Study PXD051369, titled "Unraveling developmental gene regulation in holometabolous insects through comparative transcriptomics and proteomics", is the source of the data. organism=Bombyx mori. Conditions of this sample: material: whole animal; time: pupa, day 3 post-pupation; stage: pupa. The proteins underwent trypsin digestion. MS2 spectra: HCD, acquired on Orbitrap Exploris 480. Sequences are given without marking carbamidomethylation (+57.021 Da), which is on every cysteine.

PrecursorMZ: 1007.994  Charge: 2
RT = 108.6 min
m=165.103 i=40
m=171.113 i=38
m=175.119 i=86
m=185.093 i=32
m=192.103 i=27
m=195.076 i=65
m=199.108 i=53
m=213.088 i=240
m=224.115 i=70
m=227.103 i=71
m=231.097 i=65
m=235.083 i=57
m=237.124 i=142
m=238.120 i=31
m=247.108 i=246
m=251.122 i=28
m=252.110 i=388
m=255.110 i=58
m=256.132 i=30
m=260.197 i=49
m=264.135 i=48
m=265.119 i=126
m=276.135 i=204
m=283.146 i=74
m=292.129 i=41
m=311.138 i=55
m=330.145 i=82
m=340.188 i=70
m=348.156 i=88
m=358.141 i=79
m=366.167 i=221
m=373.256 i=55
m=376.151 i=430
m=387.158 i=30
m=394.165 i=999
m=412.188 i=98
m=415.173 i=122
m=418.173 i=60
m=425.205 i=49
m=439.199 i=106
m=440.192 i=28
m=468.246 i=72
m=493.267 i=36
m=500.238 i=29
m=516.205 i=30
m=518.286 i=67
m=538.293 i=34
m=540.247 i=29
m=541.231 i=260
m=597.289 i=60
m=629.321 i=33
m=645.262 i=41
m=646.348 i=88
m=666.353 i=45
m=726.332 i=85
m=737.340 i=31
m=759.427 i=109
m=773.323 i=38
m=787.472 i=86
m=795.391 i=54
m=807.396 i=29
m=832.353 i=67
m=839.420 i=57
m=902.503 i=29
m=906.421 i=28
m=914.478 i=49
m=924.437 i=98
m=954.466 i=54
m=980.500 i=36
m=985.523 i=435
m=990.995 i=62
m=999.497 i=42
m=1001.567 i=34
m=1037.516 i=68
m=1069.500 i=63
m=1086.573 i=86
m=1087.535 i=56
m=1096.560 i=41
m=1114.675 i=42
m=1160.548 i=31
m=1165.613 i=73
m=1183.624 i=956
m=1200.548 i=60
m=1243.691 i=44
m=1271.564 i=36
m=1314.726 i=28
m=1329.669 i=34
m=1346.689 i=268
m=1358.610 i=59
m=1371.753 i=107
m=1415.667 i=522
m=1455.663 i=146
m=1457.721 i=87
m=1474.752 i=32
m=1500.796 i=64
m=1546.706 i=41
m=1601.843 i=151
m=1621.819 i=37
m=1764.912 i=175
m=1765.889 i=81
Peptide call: [Acetyl]-STYFQYPTPELQEELK 90%
Modified residues: acetylation on the N-terminus; Calculated mass: 2013.9571 Da; Bond coverage: 11 of 15; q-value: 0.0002; Measured neutral mass: 2013.973 Da; Residues the ladder does not order: S1-T2, P9-E10, L15-K16
Fragment assignments: internal-PT-CO 171.113, internal-PT 199.108, b2-H2O 213.088, internal-PE 227.103, b2 231.097, internal-TY-CO 237.124, internal-TY-H2O 247.108, y2 260.197, internal-QY-CO 264.135, internal-TY 265.119, internal-FQ 276.135, internal-YF-CO 283.146, internal-QY 292.129, internal-YF 311.138, internal-PEL 340.188, a3 366.167, b3-H2O 376.151, b3 394.165, internal-TYF 412.188, internal-PTPE 425.205, internal-YFQ 439.199, internal-PELQ 468.246, y8^2 493.267, internal-ELQE 500.238, y4 518.286, internal-PTPEL 538.293, internal-TYFQ 540.247, b4 541.231, internal-PELQE 597.289, y5-NH3 629.321, y5 646.348, internal-PTPELQ 666.353, internal-PELQEE 726.332, y6 759.427, b6 832.353, y8 985.523, y9 1086.573, y10-H2O 1165.613, y10 1183.624, y11-NH3 1329.669, y11 1346.689, y12-NH3 1457.721, y12 1474.752, y13 1621.819